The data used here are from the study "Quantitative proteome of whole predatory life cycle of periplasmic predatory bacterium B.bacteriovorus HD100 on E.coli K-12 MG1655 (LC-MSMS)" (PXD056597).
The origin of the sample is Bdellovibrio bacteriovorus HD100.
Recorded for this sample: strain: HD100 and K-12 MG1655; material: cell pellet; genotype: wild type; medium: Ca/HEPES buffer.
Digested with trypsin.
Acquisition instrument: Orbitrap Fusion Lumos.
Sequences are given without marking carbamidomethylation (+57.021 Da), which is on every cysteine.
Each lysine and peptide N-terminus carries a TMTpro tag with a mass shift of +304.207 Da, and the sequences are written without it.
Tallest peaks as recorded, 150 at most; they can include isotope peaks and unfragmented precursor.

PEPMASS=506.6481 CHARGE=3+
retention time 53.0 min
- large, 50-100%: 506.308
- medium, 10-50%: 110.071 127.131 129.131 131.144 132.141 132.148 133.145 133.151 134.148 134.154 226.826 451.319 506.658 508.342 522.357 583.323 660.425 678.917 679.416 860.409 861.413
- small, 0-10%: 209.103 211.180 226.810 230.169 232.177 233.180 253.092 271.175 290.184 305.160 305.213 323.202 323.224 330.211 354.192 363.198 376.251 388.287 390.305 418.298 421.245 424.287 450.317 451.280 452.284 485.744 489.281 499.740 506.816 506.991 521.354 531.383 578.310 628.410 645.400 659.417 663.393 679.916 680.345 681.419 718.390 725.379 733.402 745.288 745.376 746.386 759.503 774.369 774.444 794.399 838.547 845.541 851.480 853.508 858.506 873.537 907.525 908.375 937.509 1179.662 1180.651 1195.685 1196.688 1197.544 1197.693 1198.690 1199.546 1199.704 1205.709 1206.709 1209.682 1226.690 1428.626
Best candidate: ILEVNHGK, probability 0.99
Calculated monoisotopic mass: 1516.9223 Da
Mass error: +0.1 ppm
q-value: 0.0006
Protein: ABC transporter, ATP-binding protein (Bd3566, Q6MHH8)
Fragment annotation: immonium H (110.071), tag reporter (127.131), tag reporter (129.131), tag reporter (131.144), tag reporter (132.141), tag reporter (132.148), tag reporter (133.145), tag reporter (133.151), tag reporter (134.148), tag reporter (134.154), intact tag (305.213), y3 2+ (323.202), a1 (390.305), b1 (418.298), y5-NH3 2+ (421.245), y1 (451.319), y2 (508.342), b2 (531.383), y3 (645.400), b3 (660.425), a5 (845.541), y5 (858.506), b5 (873.537)
Probably co-isolated: FMYDHAK (3+, m/z 507.28): y2 (522.357), b2 (583.323), y3 (659.417), b3 (746.386), y4 (774.444), b4 (861.413), y5 (937.509)